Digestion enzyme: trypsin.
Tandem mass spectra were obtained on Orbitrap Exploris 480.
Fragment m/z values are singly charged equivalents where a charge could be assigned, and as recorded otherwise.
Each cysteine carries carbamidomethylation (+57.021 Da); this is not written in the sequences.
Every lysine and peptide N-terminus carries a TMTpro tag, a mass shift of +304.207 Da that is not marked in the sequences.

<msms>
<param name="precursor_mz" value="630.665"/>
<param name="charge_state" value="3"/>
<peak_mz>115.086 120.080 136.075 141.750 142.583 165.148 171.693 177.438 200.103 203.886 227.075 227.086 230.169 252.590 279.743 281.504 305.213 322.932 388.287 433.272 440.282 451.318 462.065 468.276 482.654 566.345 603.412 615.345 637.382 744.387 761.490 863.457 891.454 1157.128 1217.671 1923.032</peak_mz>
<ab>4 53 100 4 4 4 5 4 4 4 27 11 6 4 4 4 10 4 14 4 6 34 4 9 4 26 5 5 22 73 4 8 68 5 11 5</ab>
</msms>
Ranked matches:
1. YFEFYAGAADK [90%]
Modifications: only the fixed ones | Calculated mass: 1888.9856 Da | Share of listed intensity explained: 74% | Cleavages seen: 7 of 10 | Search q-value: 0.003 | Observed mass: 1888.973 Da | Residues whose order the peaks leave open: Y5-A8
Assignments: imm(Y) at 136.075 | b3+ at 744.387 | b4+ at 891.454 | imm(F) at 120.080 | y1+ at 451.318 | y2+ at 566.345 | y3+ at 637.382 | intact tag at 305.213 | b1+ at 468.276 | a4+ at 863.457 | a1+ at 440.282 | b2+ at 615.345 | int AGA at 200.103